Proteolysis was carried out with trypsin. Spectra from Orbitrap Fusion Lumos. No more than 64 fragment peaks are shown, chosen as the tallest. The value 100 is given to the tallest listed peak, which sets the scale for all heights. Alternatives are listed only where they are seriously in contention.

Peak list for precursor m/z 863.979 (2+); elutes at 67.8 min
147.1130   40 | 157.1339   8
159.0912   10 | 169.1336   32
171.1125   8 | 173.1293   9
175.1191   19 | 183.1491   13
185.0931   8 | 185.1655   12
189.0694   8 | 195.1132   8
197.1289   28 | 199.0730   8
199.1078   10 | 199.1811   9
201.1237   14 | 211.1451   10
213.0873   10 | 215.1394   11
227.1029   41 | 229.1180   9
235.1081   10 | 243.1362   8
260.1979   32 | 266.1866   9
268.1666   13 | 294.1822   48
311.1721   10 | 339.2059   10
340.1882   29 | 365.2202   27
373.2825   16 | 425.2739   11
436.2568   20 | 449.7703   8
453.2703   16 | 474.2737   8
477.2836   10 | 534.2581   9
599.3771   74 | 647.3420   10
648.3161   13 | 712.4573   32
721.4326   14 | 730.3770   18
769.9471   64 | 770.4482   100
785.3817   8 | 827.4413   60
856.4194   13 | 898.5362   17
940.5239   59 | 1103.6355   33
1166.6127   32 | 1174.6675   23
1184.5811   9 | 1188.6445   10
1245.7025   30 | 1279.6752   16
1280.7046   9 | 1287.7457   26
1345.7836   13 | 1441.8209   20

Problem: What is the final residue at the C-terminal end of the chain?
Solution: K = lysine.

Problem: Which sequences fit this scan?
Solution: GMPPVAAYLN[Deamidated]IPEIIK, probability 95%

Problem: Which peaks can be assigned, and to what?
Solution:
770.45: y14++ 13C
599.38: y5
769.95: y14++
294.18: PPV internal
147.11: y1
1103.64: y9
712.46: y6
260.20: y2
1245.70: y11
340.19: IPE internal
365.22: PPVA internal
1174.67: y10
436.26: PPVAA internal
1441.82: y13
373.28: y3
453.27: IPEI internal
721.43: y13++
268.17: PVA internal
339.21: PVAA internal
189.07: b2